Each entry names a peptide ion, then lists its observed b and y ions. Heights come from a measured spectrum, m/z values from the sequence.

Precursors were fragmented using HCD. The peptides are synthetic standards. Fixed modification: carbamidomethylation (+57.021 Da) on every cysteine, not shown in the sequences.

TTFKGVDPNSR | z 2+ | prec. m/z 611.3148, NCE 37
	m/z: 175.119 I: 110 label: y1
	m/z: 203.103 I: 80 label: b2
	m/z: 262.151 I: 20 label: y2
	m/z: 436.733 I: 80 label: y8++
	m/z: 473.247 I: 999 label: y4
	m/z: 510.267 I: 20 label: y9++
	m/z: 535.287 I: 20 label: b5
	m/z: 588.274 I: 80 label: y5
	m/z: 687.342 I: 50 label: y6
	m/z: 744.363 I: 519 label: y7
	m/z: 749.383 I: 20 label: b7
	m/z: 872.458 I: 140 label: y8
	m/z: 1019.527 I: 90 label: y9

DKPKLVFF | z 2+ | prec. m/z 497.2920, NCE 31
	m/z: 166.086 I: 599 label: y1
	m/z: 244.129 I: 250 label: b2
	m/z: 313.155 I: 549 label: y2
	m/z: 341.218 I: 20 label: b6++
	m/z: 375.731 I: 30 label: y6++
	m/z: 414.753 I: 80 label: b7++
	m/z: 439.779 I: 80 label: y7++
	m/z: 469.277 I: 50 label: b4
	m/z: 525.307 I: 20 label: y4
	m/z: 582.361 I: 50 label: b5
	m/z: 653.402 I: 90 label: y5
	m/z: 681.429 I: 280 label: b6
	m/z: 750.455 I: 999 label: y6
	m/z: 828.498 I: 230 label: b7

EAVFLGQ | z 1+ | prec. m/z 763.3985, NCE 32
	m/z: 147.076 I: 230 label: y1
	m/z: 201.087 I: 470 label: b2
	m/z: 204.098 I: 519 label: y2
	m/z: 300.155 I: 999 label: b3
	m/z: 317.182 I: 170 label: y3
	m/z: 447.224 I: 290 label: b4
	m/z: 464.250 I: 140 label: y4

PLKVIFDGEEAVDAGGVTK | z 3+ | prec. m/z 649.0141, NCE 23
	m/z: 147.113 I: 36 label: y1
	m/z: 211.144 I: 24 label: b2
	m/z: 248.160 I: 84 label: y2
	m/z: 339.239 I: 36 label: b3
	m/z: 373.706 I: 72 label: y8++
	m/z: 407.247 I: 96 label: b7++
	m/z: 409.224 I: 24 label: y9++
	m/z: 438.307 I: 24 label: b4
	m/z: 461.272 I: 156 label: y5
	m/z: 473.746 I: 24 label: y10++
	m/z: 500.279 I: 180 label: b9++
	m/z: 532.309 I: 241 label: y6
	m/z: 551.392 I: 120 label: b5
	m/z: 564.800 I: 530 label: b10++
	m/z: 566.778 I: 36 label: y12++
	m/z: 600.319 I: 614 label: b11++
	m/z: 647.336 I: 999 label: y7
	m/z: 649.853 I: 361 label: b12++
	m/z: 698.460 I: 36 label: b6
	m/z: 707.367 I: 169 label: b13++
	m/z: 742.885 I: 24 label: b14++
	m/z: 746.404 I: 662 label: y8
	m/z: 813.487 I: 24 label: b7
	m/z: 817.441 I: 433 label: y9
	m/z: 867.949 I: 72 label: y17++
	m/z: 870.508 I: 60 label: b8
	m/z: 924.491 I: 36 label: y18++
	m/z: 946.484 I: 169 label: y10
	m/z: 999.551 I: 120 label: b9
	m/z: 1128.594 I: 60 label: b10
	m/z: 1132.548 I: 24 label: y12
	m/z: 1199.631 I: 108 label: b11